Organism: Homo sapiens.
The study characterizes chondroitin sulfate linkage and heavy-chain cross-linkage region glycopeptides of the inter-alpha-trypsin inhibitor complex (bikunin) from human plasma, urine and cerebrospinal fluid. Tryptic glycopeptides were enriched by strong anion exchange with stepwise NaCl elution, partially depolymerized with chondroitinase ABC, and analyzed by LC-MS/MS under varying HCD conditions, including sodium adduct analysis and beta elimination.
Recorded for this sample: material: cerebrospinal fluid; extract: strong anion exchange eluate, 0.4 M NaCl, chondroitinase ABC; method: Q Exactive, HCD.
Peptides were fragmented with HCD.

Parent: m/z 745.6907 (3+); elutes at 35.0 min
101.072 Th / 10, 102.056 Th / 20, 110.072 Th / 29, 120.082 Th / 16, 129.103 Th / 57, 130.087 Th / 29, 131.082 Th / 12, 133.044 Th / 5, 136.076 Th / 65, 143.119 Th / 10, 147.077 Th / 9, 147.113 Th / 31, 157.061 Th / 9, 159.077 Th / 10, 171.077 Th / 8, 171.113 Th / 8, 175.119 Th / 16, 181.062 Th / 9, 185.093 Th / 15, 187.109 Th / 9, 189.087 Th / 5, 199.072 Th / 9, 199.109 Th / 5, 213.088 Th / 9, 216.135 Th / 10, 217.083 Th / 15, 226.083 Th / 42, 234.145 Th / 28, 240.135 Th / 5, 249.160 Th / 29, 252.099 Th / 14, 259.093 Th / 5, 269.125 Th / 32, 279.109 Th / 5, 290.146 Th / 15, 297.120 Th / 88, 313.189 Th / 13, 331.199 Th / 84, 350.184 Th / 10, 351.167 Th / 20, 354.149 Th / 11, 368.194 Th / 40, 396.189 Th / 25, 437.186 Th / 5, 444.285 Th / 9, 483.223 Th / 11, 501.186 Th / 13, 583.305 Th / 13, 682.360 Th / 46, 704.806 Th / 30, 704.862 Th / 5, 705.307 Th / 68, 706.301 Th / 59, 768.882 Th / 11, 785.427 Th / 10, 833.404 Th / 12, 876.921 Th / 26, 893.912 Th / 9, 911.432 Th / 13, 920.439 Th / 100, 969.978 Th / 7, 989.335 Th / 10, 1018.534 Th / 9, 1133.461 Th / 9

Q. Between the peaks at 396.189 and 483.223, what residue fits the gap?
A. Difference 87.034, in line with serine (S) (residue mass 87.032).

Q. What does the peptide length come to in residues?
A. It contains 20 residues.

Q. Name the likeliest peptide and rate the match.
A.
* [Gln->pyro-Glu]-QNAVSSEETNDFKQETLPSK (confidence 99%)

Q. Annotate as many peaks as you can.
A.
147.113,y1
234.145,y2
331.199,y3
444.285,y4
768.882,y13^2
833.404,y14^2
876.921,y15^2
920.439,y16^2
969.978,y17^2
226.083,b2
297.120,b3
396.189,b4
483.223,b5
129.103,y1-18
130.087,y1-17
216.135,y2-18
313.189,y3-18
911.432,y16-18^2
279.109,b3-18
269.125,a3
368.194,a4
143.119,int(AV-28)
171.113,int(AV)
185.093,int(PS)
187.109,int(VS)
189.087,int(SE-28)
199.072,int(SE-18)
217.083,int(SE)
259.093,int(EE)
101.072,imm. Q
102.056,imm. E
120.082,imm. F

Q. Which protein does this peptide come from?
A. Osteopontin (SPP1, P10451), residues 58 to 77.

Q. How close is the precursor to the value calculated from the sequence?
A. Using the theoretical m/z of 745.6852, one obtains an error of +7.3 ppm.

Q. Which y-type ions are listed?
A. y1, y2, y3, y4, y13, y14, y15, y16 and y17.